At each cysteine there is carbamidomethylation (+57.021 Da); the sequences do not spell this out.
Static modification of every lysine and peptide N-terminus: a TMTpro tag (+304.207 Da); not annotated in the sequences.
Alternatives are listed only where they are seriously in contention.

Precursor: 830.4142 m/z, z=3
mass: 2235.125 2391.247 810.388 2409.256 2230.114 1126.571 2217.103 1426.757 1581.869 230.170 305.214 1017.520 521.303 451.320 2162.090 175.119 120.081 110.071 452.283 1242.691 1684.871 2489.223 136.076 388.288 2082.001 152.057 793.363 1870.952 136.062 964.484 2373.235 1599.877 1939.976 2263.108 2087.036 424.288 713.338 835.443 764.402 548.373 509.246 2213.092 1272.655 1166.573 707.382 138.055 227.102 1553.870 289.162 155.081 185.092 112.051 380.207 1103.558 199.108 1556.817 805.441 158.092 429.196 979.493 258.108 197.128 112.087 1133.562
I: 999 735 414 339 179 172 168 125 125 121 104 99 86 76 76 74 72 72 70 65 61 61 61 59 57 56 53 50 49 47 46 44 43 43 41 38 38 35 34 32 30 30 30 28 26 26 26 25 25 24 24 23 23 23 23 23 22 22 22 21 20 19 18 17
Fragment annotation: 810.39: y(8), 1581.87: b(9)-H3PO4, 305.21: intact tag, 521.30: b(2)-H3PO4, 175.12: y(1), 120.08: imm(F), 452.28: b(1), 1242.69: y(9), 1684.87: y(14), 2489.22: parent, 136.08: imm(Y), 793.36: y(8)-NH3, 1870.95: y(15), 964.48: b(6)-H3PO4, 1939.98: y(16)-H3PO4, 424.29: a(1), 713.34: y(7), 835.44: b(5)-H3PO4, 764.40: b(4)-H3PO4, 509.25: y(5), 707.38: b(3)-H3PO4, 289.16: y(3), 1556.82: y(12), 158.09: y(1)-NH3, 258.11: internal GAE, 112.09: imm(R-NH3)
Peptide: FS[Phospho]WGAEGQKPGFGYGGR
Certainty: confident
Chemical formula: C99[13C]14H164N25[15N]4O32P
Precursor mass error: +0.9 ppm
Bonds covered: 10 of 16
Protein match: Myelin basic protein (Mbp, P02688)
Protein's organism: Rattus norvegicus
Stretches of unproven order: G4-A5, E6-Q8, G11-F12, G13-Y14

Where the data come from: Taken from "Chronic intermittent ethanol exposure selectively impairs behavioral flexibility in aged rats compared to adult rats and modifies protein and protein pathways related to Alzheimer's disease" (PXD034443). Sample source (organism): Rattus norvegicus. Experimental condition: material: hippocampus; time: young adult (8 weeks old at start); extract: phosphopeptide enrichment; tmt mix: ethanol gavage and water gavage rats; fraction: 10. Digest: trypsin. The instrument in this experiment was Q Exactive HF.